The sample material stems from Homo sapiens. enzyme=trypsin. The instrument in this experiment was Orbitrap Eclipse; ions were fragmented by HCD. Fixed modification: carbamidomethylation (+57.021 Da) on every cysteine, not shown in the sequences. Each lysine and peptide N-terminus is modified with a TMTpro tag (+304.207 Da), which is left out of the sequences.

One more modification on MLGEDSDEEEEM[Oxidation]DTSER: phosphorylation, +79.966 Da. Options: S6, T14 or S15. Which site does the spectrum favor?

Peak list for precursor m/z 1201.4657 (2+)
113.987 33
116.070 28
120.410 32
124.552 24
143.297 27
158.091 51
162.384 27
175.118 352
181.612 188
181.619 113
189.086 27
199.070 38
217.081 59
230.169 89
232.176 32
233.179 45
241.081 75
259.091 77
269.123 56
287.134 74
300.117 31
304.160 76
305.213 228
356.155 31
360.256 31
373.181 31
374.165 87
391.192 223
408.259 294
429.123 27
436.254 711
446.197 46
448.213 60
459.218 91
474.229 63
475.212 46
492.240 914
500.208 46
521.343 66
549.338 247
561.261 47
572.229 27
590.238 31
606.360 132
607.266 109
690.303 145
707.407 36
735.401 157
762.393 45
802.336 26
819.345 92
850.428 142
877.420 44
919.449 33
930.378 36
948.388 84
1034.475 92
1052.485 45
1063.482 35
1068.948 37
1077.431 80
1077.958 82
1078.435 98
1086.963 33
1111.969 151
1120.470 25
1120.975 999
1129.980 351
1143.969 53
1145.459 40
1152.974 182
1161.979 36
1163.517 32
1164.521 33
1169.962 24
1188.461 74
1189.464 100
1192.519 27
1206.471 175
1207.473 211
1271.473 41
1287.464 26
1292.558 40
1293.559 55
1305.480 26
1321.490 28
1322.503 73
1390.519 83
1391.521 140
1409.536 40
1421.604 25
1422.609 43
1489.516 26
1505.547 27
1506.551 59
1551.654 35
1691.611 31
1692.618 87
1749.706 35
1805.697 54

Site assignment: S6 (MLGEDS[Phospho]DEEEEM[Oxidation]DTSER). Putting the modification on S6 matches y4 at 492.240 and y5 at 607.266; putting it on T14 does not. The site that agrees with y3 at 391.192, y4 at 492.240 and y5 at 607.266 is S6 and not S15.

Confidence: very strong
Ion assignments: [(175.118, "y1"), (304.160, "y2"), (391.192, "y3"), (492.240, "y4"), (607.266, "y5"), (436.254, "b1"), (549.338, "b2"), (606.360, "b3"), (735.401, "b4"), (850.428, "b5"), (158.091, "y1-17"), (287.134, "y2-17"), (373.181, "y3-18"), (374.165, "y3-17"), (474.229, "y4-18"), (475.212, "y4-17"), (590.238, "y5-17"), (690.303, "y6-64"), (819.345, "y7-64"), (948.388, "y8-64"), (1077.431, "y9-64"), (1206.471, "y10-64"), (1321.490, "y11-64"), (919.449, "b6-98"), (1034.475, "b7-98"), (1163.517, "b8-98"), (1292.558, "b9-98"), (1421.604, "b10-98"), (408.259, "a1"), (521.343, "a2"), (707.407, "a4"), (189.086, "int TS"), (199.070, "int DT-18"), (217.081, "int DT"), (241.081, "int EE-18"), (259.091, "int EE"), (305.213, "whole tag"), (1078.435, "y9-64 iso1"), (1164.521, "b8-98 iso1"), (1207.473, "y10-64 iso1"), (1293.559, "b9-98 iso1"), (1422.609, "b10-98 iso1")]